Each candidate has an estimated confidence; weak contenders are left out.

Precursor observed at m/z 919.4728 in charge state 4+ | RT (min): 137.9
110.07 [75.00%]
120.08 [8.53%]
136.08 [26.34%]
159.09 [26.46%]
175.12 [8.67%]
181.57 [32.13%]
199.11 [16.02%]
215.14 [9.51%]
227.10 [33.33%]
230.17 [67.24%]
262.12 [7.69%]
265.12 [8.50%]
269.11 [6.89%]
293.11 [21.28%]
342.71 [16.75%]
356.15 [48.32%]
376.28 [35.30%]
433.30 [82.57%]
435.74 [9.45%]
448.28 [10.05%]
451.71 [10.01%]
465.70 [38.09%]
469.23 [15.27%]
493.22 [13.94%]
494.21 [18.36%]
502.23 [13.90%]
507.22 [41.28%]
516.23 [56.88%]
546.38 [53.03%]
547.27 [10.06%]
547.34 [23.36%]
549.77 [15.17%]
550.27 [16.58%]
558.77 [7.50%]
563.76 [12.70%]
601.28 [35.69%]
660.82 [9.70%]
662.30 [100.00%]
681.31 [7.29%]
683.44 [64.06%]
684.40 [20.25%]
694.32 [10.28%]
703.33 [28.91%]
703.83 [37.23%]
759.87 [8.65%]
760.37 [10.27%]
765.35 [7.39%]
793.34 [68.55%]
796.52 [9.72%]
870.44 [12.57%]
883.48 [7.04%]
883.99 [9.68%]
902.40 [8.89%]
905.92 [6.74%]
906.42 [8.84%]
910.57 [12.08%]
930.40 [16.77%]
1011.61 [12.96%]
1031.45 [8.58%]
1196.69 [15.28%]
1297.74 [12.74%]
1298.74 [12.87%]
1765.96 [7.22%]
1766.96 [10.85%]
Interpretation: [+229.1629]-MGEDMHTIGFGIYEVPEELTGQTNIHLGK[+229.1629]
Est. probability: 0.99
Monoisotopic mass: 3673.8526 Da; Precursor error: +2.6 ppm; Matched intensity: 82%; Measured neutral mass: 3673.862 Da
Interpreted peaks:
| m/z | ion |
|---|---|
| 110.07 | Imm-H |
| 120.08 | Imm-F |
| 136.08 | Imm-Y |
| 199.11 | int PE-CO |
| 215.14 | int TI |
| 227.10 | int PE |
| 230.17 | tag ion |
| 262.12 | int GFG |
| 265.12 | int YE-CO |
| 269.11 | int MH |
| 293.11 | int YE |
| 356.15 | int PEE |
| 376.28 | y1+ |
| 433.30 | y2+ |
| 465.70 | b6++ |
| 469.23 | int PEEL |
| 507.22 | b7-H2O++ |
| 516.23 | b7++ |
| 546.38 | y3+ |
| 547.27 | b3+ |
| 563.76 | b8-H2O++ |
| 601.28 | b9++ |
| 662.30 | b4+ |
| 683.44 | y4+ |
| 694.32 | b11-H2O++ |
| 703.33 | b11++ |
| 703.83 | b11++ isotope |
| 759.87 | b12++ |
| 760.37 | b12++ isotope |
| 765.35 | a5+ |
| 793.34 | b5+ |
| 796.52 | y5+ |
| 883.48 | y14++ |
| 883.99 | y14++ isotope |
| 902.40 | a6+ |
| 905.92 | b14++ |
| 906.42 | b14++ isotope |
| 910.57 | y6+ |
| 930.40 | b6+ |
| 1011.61 | y7+ |
| 1031.45 | b7+ |
| 1196.69 | y9+ |
| 1297.74 | y10+ |
| 1298.74 | y10+ isotope |
| 1765.96 | y14+ |
| 1766.96 | y14+ isotope |

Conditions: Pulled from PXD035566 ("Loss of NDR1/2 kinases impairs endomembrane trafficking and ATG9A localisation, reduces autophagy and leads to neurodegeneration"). The specimen is from Mus musculus. Sample details: strain: C57BL/6J background; material: hippocampus; time: postnatal day 20; extract: total proteome (phospho-enrichment flow-through), high-pH reversed-phase fraction; tmt mix: 5 control and 5 Ndr1/2 double knockout hippocampi; fraction: high-pH fraction 4. Proteolytic enzyme: trypsin. Recorded with HCD fragmentation (instrument: Orbitrap Eclipse).